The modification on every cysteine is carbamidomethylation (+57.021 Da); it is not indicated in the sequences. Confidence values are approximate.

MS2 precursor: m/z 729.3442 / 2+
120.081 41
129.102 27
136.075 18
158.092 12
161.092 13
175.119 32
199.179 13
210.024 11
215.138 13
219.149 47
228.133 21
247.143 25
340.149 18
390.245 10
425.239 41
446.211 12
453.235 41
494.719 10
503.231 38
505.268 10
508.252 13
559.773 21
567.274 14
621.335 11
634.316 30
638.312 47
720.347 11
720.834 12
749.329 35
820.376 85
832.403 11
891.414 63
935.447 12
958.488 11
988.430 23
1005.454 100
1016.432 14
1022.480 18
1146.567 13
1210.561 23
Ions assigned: 1005.45 = y9, 820.38 = y7, 891.41 = y8, 638.31 = b6, 425.24 = a4, 453.24 = b4, 503.23 = y9²⁺, 175.12 = y1, 634.32 = y5, 988.43 = y9-NH3, 228.13 = internal-IN, 559.77 = y10²⁺, 340.15 = b3, 567.27 = b5, 446.21 = y8²⁺, 158.09 = y1-NH3, 720.83 = prec-NH3²⁺, 505.27 = y4, 390.25 = y3, 494.72 = y9-NH3²⁺
Match: (-17.03)-QDLINAADEDSKR
Posterior probability: 99%
PTMs: cyclisation to pyroglutamate on the N-terminus
Molecular formula: C59H96N18O25
Precursor error: -3.8 ppm
Intensity explained: 63%
Bond coverage: 8 of 12
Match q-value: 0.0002
Species: Marchantia polymorpha
Observed mass: 1456.674 Da
Residues whose order the peaks leave open: Q1-L3, A7-D8, S11-K12

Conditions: Species: Marchantia polymorpha. Conditions of this sample: run type: fraction series; material: thallus with rhizoids; pooled conditions: Tak-1, Tak-2, Mpfer-1, Mpmri-1; extract: strong cation exchange fractionation; fraction: SCX fraction 6. The peptides come from proteins digested with trypsin. The measurements used Q Exactive Plus as the mass spectrometer and HCD for fragmentation.